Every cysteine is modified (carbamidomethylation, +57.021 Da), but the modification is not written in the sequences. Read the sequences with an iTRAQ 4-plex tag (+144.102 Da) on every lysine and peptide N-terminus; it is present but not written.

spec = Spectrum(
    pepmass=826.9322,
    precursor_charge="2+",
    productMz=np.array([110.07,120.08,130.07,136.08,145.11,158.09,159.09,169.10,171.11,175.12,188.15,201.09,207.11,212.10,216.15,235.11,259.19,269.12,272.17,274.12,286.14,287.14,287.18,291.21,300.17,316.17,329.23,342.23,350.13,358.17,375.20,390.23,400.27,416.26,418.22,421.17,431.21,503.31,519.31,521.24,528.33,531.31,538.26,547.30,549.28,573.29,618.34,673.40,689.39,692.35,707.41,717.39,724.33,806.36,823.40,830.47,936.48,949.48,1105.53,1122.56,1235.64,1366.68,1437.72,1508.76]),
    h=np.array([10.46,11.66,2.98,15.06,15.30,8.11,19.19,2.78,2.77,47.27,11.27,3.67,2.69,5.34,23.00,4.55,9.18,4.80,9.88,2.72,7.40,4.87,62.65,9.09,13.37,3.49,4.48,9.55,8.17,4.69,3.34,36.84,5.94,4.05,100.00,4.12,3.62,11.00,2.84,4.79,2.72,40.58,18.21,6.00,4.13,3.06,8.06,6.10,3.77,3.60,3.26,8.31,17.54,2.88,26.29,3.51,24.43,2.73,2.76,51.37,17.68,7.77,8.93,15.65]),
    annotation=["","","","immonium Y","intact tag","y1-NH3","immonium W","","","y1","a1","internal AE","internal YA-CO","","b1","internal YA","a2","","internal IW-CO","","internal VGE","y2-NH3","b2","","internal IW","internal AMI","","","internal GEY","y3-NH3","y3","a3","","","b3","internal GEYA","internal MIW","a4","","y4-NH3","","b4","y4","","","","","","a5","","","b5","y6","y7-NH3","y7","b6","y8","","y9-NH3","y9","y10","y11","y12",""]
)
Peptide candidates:
1. AAMIWIVGEYAER (99%)
Monoisotopic mass: 1651.8514 Da; Intensity explained: 83%; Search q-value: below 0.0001; Precursor neutral mass: 1651.850 Da; Residues the ladder does not order: G8-E9, A11-E12

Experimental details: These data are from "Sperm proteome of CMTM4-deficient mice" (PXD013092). Organism(s): Mus musculus. Experimental condition: material: sperm; itraq mix: Cmtm4 knockout and wild type. Protease: trypsin. Which instrument? Q Exactive.